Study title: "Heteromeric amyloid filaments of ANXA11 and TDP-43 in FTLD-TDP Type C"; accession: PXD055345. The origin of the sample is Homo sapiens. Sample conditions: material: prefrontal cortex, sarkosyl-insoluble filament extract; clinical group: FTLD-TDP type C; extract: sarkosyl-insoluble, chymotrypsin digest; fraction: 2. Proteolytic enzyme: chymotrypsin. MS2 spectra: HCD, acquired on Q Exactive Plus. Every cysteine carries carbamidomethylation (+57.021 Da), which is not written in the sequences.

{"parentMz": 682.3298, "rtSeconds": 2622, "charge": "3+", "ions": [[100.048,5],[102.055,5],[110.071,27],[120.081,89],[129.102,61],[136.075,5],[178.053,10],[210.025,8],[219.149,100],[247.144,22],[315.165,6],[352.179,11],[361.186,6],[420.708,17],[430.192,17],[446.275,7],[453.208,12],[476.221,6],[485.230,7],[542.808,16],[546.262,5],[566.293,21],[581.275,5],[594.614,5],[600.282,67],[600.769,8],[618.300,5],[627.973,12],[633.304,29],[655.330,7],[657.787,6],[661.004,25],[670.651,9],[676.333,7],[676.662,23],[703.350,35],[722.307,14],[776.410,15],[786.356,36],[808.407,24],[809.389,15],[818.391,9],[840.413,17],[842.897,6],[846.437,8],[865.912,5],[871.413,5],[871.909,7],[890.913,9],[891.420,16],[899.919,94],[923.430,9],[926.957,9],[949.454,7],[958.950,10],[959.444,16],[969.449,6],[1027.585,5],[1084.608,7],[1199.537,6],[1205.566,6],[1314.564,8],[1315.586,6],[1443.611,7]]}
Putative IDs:
- FVGGIKEDTEEHHLRDY, probability 0.99
Elemental formula: C90H133N25O30
Calculated monoisotopic mass: 2043.9650 Da
Error: +1.2 ppm
Bonds covered: 13 of 16
Observed mass: 2043.968 Da
Stretches of unproven order: T9-E10, R15-Y17
Ions assigned: y3 at 453.208, y4 at 566.293, y5 at 703.350, y5++ at 352.179, y6 at 840.413, y6++ at 420.708, y7 at 969.449, y7++ at 485.230, y9 at 1199.537, y10 at 1314.564, y10++ at 657.787, y11 at 1443.611, y11++ at 722.307, y12++ at 786.356, y13++ at 842.897, y14++ at 871.413, y14+++ at 581.275, y15++ at 899.919, y15+++ at 600.282, y16++ at 949.454, y16+++ at 633.304, b2 at 247.144, b4 at 361.186, b8 at 846.437, b11 at 1205.566, y7-H2O++ at 476.221, y15-H2O++ at 890.913, a2 at 219.149, E immonium at 102.055, H immonium at 110.071, F immonium at 120.081, Y immonium at 136.075, y14++ 13C at 871.909, y15-H2O++ 13C at 891.420
Apparently also in the isolation window: KADDPTM[Oxidation]GEGPDKARSQLL (3+, m/z 682.34): b3 at 315.165, b4 at 430.192, y9 at 1027.585, y10 at 1084.608